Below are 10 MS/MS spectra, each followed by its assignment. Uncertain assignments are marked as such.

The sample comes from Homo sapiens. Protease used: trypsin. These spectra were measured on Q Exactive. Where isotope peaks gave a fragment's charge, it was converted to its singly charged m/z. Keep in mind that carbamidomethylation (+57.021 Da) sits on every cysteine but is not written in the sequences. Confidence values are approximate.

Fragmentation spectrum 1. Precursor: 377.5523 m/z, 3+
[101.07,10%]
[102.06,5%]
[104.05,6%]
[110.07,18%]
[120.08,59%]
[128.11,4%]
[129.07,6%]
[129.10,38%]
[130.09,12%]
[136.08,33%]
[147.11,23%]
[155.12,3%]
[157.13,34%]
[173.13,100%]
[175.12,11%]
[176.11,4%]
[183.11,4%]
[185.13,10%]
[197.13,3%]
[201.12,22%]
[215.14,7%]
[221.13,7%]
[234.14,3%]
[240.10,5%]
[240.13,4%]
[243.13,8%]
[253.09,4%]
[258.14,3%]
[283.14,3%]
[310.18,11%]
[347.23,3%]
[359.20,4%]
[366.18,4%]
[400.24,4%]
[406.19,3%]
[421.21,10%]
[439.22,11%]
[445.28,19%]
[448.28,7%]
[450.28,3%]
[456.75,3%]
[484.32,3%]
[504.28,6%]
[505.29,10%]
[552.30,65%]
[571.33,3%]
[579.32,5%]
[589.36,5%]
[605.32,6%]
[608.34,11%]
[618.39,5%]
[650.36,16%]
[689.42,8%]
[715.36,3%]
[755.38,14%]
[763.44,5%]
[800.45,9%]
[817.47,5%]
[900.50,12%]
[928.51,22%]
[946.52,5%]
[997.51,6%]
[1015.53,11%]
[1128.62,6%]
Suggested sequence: ALEQALEKTK
Confidence: confident, 99%
Theoretical neutral mass: 1129.6343 Da
Explained intensity: 27%
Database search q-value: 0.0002
Neutral mass: 1129.635 Da
Fragment ions:
Q immonium 101.07
E immonium 102.06
y1-H2O 129.10
y1-NH3 130.09
y1 147.11
a2 157.13
b2 185.13
y7-H2O²⁺ 400.24
y4 505.29
b6-H2O 608.34
y6 689.42
y7-NH3 800.45
y7 817.47
y8-H2O 928.51
y8 946.52

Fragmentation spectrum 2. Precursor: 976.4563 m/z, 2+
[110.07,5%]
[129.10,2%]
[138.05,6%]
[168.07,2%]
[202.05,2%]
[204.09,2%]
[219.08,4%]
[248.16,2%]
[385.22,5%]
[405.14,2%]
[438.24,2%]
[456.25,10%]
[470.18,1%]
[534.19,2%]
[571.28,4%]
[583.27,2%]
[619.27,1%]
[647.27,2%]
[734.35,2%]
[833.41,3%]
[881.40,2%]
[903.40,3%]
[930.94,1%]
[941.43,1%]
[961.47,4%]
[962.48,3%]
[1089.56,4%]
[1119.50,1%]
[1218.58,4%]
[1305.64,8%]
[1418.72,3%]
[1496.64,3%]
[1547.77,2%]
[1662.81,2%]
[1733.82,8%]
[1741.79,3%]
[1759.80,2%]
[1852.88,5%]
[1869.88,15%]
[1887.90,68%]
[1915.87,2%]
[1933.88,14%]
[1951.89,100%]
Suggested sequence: AM[Oxidation]ADELSEKQVYDAHTK
Confidence: confident, 99%
Theoretical neutral mass: 1950.8993 Da
Explained intensity: 61%
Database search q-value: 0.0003
Neutral mass: 1950.898 Da
Fragment ions:
H immonium 110.07
y1-H2O 129.10
b2 219.08
y2 248.16
y3 385.22
b4 405.14
y4-H2O 438.24
y4 456.25
b5-CH4SO 470.18
b5 534.19
y5 571.28
b6-CH4SO 583.27
a6 619.27
b6 647.27
y6 734.35
y7 833.41
b16²⁺ 903.40
y8 961.47
y9 1089.56
b10 1119.50
b11 1218.58
y11 1305.64
y12 1418.72
b13 1496.64
y13 1547.77
y14 1662.81
y15 1733.82
b16-CH4SO 1741.79
prec 1951.89

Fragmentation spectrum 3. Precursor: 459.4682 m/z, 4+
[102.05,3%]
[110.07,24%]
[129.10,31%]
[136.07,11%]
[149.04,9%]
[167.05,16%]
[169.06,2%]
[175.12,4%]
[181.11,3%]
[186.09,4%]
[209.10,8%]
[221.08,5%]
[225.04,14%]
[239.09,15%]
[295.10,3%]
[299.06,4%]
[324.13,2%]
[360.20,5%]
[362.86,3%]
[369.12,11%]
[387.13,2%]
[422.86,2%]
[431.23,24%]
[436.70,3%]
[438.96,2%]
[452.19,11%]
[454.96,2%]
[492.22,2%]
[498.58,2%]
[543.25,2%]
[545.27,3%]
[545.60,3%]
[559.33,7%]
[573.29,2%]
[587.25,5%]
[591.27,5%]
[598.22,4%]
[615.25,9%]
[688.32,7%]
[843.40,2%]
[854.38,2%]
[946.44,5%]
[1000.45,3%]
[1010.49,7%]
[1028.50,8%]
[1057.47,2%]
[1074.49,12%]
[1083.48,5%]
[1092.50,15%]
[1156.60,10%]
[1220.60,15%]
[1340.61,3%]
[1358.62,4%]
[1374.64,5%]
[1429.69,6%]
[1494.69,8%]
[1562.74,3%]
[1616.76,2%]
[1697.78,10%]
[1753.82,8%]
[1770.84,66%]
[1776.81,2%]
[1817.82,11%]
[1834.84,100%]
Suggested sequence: HADQYKEQM[Oxidation]EKANAR
Confidence: confident, 99%
Theoretical neutral mass: 1833.8428 Da
Explained intensity: 55%
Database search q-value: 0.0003
Neutral mass: 1833.844 Da
Fragment ions:
E immonium 102.05
H immonium 110.07
Y immonium 136.07
y1 175.12
a2 181.11
b2 209.10
b3 324.13
y3 360.20
y4 431.23
b7²⁺ 436.70
b4 452.19
prec-H2O⁴⁺ 454.96
y5 559.33
a5 587.25
b5-NH3 598.22
b5 615.25
b7-H2O 854.38
y8-NH3 946.44
b8 1000.45
y9-CH4SO 1028.50
y9-H2O 1074.49
b9-CH4SO 1083.48
y9 1092.50
y10-CH4SO 1156.60
y10 1220.60
b11-CH4SO 1340.61
y12-NH3 1494.69
y13-CH4SO 1562.74
y14 1697.78
prec 1834.84

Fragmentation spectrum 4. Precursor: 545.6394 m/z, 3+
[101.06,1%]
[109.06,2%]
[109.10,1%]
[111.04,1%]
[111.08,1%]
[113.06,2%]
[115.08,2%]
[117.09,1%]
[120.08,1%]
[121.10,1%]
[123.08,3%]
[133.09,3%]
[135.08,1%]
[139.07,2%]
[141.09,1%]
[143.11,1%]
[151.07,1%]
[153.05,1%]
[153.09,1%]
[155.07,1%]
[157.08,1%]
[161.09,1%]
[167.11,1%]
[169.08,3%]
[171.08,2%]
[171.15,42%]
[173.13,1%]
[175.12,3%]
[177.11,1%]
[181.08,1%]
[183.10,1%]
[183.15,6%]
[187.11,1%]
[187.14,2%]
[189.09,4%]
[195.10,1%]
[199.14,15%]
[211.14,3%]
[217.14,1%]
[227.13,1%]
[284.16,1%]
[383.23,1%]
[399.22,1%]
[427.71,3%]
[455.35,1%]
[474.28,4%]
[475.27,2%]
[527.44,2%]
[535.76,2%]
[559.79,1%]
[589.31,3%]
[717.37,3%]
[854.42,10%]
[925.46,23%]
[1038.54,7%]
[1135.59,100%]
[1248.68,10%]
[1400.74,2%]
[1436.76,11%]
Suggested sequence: none found
Neutral mass: 1633.896 Da

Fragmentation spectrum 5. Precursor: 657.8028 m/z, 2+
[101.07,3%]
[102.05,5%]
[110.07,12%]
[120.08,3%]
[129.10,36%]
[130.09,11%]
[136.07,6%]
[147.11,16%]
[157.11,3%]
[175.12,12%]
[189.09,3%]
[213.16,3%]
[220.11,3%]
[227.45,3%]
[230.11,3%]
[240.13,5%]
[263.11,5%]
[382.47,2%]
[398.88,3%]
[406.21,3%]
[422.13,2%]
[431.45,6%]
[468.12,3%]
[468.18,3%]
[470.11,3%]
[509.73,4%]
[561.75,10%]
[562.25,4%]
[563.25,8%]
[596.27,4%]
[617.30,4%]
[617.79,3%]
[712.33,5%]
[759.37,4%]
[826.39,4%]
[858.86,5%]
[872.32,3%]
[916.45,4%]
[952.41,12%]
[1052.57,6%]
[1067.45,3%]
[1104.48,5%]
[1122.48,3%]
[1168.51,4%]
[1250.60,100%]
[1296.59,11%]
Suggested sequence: RNYELM[Oxidation]ESEK
Confidence: possible, 45%
Neutral mass: 1313.591 Da
Fragment ions:
E immonium 102.05
y1-H2O 129.10
y1-NH3 130.09
Y immonium 136.07
y1 147.11
b4 563.25
b7 952.41
b9 1168.51

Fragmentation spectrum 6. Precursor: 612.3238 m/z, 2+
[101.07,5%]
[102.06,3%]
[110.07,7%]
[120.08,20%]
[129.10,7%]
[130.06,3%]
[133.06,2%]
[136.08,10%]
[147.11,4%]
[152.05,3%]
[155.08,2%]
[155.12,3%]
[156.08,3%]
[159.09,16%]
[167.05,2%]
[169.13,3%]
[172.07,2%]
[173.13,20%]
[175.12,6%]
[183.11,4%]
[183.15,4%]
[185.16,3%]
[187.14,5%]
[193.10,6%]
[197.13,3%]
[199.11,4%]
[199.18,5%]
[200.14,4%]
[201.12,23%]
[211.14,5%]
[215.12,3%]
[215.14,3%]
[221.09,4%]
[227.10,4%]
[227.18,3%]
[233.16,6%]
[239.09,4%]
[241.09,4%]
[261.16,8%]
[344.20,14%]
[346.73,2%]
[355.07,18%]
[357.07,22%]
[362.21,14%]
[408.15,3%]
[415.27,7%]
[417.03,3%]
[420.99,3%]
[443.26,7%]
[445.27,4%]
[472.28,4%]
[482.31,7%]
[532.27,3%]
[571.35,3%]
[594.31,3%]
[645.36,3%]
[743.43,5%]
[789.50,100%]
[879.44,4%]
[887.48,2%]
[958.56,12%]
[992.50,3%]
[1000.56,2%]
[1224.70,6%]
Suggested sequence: unidentified
Neutral mass: 1222.633 Da

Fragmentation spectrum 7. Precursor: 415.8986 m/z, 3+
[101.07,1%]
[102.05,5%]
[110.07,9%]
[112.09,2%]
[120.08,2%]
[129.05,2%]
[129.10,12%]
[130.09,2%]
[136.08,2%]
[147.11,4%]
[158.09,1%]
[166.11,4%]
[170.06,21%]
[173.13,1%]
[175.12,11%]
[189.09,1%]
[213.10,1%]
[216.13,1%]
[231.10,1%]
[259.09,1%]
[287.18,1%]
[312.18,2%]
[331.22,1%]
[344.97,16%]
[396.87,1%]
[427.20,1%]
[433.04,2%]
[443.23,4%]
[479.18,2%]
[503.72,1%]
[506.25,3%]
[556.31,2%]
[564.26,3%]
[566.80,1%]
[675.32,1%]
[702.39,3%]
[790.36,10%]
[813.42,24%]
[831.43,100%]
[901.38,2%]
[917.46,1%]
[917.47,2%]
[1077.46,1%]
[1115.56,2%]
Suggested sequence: LSKPSQVSSGQK
Confidence: likely, 80%
Neutral mass: 1244.674 Da
Fragment ions:
Q immonium 101.07
y1-H2O 129.10
y1-NH3 130.09
y1 147.11
a2 173.13
b6-H2O²⁺ 312.18
y5 506.25
y11²⁺ 566.80
y9 917.47
y11-NH3 1115.56

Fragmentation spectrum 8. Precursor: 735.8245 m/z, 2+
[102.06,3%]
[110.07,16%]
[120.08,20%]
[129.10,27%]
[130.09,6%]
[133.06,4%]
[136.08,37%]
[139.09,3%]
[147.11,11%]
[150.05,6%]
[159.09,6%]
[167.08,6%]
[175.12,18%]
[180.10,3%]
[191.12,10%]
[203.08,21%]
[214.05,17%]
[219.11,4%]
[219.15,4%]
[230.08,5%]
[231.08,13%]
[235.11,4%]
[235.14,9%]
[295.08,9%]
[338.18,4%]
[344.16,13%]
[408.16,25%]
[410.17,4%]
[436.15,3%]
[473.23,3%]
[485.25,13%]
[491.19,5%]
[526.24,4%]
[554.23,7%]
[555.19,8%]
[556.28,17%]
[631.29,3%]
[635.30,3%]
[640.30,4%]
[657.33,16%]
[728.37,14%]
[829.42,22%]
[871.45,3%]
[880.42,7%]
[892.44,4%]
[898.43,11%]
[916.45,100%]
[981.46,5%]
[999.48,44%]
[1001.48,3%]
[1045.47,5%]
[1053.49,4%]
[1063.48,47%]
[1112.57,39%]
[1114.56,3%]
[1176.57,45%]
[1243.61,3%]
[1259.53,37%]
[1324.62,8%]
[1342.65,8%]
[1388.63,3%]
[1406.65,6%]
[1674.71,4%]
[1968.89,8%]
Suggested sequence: not identified
Neutral mass: 1469.634 Da

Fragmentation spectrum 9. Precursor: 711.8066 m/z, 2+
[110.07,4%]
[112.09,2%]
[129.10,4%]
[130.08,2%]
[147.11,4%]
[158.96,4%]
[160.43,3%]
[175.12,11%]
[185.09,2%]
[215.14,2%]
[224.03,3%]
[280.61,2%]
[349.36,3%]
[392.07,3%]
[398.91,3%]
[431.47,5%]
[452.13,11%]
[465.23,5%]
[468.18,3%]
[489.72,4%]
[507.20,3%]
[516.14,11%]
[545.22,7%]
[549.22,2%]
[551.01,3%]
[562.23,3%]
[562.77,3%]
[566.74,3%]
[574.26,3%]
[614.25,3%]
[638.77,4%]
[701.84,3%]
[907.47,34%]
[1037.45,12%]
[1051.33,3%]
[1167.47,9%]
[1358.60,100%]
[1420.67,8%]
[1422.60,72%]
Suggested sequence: unassigned
Neutral mass: 1421.599 Da

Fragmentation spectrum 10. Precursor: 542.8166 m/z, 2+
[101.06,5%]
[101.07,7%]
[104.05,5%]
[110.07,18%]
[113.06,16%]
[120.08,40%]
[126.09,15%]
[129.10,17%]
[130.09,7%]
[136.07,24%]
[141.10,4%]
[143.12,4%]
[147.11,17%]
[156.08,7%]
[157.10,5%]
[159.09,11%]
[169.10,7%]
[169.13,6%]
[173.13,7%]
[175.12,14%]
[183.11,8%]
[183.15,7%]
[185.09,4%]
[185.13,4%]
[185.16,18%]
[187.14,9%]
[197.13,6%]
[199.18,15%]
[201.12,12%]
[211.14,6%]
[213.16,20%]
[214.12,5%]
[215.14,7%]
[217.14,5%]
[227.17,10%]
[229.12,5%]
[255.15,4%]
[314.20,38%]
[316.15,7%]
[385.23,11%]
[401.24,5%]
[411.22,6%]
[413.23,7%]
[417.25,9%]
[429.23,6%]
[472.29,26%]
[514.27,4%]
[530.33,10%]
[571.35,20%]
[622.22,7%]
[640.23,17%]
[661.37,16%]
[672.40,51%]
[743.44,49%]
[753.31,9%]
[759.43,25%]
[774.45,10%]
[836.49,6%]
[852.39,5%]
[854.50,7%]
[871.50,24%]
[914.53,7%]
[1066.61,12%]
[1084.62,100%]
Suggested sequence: none found
Neutral mass: 1083.619 Da